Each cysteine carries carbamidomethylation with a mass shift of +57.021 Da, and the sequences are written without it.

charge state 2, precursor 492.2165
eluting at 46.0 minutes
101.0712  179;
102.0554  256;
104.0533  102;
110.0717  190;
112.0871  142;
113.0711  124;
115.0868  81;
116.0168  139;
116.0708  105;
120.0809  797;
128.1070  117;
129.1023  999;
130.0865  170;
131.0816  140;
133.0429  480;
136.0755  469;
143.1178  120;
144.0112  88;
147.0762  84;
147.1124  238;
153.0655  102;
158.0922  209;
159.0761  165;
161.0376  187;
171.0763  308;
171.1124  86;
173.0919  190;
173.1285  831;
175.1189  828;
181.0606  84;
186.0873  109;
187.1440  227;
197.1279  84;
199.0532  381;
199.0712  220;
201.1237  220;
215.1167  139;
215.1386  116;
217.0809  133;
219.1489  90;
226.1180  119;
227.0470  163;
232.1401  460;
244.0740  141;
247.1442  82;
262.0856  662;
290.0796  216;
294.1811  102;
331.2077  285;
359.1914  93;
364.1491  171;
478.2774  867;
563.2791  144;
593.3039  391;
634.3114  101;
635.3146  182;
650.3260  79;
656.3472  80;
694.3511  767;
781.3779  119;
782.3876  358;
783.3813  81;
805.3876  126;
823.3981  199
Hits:
* CETDFVGR: high, 99%
PTMs: only the fixed ones | Theoretical neutral mass: 982.4178 Da | Precursor error: +0.6 ppm | Explained intensity: 48% | Bond coverage: 7 of 7 | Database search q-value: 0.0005 | Observed mass: 982.418 Da | Specificity: one end was not made by the enzyme | Order taken from the database: none
Peak identities:
ion	m/z
E immonium	102.0554
R-NH3 immonium	112.0871
F immonium	120.0809
a1+	133.0429
y1-NH3+	158.0922
y1+	175.1189
int. TD-H2O	199.0712
y2-NH3+	215.1167
int. TD	217.0809
int. FV-CO	219.1489
y2+	232.1401
int. FV	247.1442
a2+	262.0856
b2+	290.0796
y3+	331.2077
int. TDF	364.1491
y4+	478.2774
y5+	593.3039
y6+	694.3511
y7-H2O+	805.3876
y7+	823.3981

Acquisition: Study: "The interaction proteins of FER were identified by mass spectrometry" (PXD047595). Species sampled: Arabidopsis thaliana. Proteolysis was carried out with trypsin. Instrument: Q Exactive Plus, HCD.